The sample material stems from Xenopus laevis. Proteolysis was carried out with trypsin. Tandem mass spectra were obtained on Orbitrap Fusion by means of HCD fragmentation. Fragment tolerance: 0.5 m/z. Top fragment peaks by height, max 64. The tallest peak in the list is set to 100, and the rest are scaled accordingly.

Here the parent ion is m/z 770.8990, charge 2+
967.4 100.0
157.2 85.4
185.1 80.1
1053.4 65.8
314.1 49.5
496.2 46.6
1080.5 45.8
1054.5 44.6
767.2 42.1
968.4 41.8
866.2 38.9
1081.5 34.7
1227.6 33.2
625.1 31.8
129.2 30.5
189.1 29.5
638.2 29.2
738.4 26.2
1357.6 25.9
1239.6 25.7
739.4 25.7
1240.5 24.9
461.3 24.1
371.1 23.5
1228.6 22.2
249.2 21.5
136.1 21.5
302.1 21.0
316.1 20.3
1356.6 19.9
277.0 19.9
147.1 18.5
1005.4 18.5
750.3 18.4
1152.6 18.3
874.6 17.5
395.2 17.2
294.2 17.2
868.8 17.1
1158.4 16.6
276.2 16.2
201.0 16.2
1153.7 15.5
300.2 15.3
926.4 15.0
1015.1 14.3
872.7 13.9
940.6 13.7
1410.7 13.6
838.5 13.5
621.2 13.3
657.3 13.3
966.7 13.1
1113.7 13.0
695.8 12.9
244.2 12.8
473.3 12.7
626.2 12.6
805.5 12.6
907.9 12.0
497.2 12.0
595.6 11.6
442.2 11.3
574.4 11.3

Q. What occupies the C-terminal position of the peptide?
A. Residue: lysine (K).

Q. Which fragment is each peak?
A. y1 147.1, y2 294.2, y3 395.2, y5 638.2, y6 767.2, y7 866.2, y8 967.4, y9 1080.5, y10 1227.6, y11 1356.6, b2 185.1, b3 314.1, b4 461.3, b5 574.4, y2-H2O 276.2, y2-NH3 277.0, y5-NH3 621.2, y6-NH3 750.3, b6-H2O 657.3, a2 157.2, y8 M+1 968.4, y9 M+1 1081.5, y10 M+1 1228.6

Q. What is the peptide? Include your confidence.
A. AIEFLTVENETFK [99%]